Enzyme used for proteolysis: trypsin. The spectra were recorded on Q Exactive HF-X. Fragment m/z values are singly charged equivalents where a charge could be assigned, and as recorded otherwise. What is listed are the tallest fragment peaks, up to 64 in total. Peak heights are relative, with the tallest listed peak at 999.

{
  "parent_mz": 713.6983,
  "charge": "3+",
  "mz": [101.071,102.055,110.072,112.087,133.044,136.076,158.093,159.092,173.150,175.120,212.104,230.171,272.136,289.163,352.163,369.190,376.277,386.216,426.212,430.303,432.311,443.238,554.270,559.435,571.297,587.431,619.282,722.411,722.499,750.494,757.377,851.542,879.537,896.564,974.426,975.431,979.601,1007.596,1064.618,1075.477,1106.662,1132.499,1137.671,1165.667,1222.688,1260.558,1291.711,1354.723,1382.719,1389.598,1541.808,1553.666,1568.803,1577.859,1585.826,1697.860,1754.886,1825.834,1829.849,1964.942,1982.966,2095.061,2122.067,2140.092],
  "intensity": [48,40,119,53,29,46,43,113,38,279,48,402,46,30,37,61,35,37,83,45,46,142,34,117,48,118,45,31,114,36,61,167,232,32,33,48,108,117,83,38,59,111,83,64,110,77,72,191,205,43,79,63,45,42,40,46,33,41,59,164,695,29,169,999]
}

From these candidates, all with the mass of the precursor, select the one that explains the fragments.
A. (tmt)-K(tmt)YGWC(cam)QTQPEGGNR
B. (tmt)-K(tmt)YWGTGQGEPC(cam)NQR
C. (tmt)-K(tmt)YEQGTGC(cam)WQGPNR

Chosen: C ((tmt)-K(tmt)YEQGTGC(cam)WQGPNR).

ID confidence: 99%
Annotation: Q immonium = 101.07, E immonium = 102.06, R-NH3 immonium = 112.09, C(cam) immonium = 133.04, Y immonium = 136.08, y1-NH3 = 158.09, W immonium = 159.09, y1 = 175.12, int. PN = 212.10, whole tag = 230.17, y2-NH3 = 272.14, y2 = 289.16, y3-NH3 = 369.19, y3 = 386.22, y4-NH3 = 426.21, y4 = 443.24, y5-NH3 = 554.27, a1 = 559.44, y5 = 571.30, b1 = 587.43, a2 = 722.50, b2 = 750.49, y6 = 757.38, a3 = 851.54, b3 = 879.54, y8 = 974.43, a4 = 979.60, b4 = 1007.60, b5 = 1064.62, y9 = 1075.48, y10 = 1132.50, a6 = 1137.67, b6 = 1165.67, b7 = 1222.69, y11 = 1260.56, a8 = 1354.72, b8 = 1382.72, y12 = 1389.60, b9 = 1568.80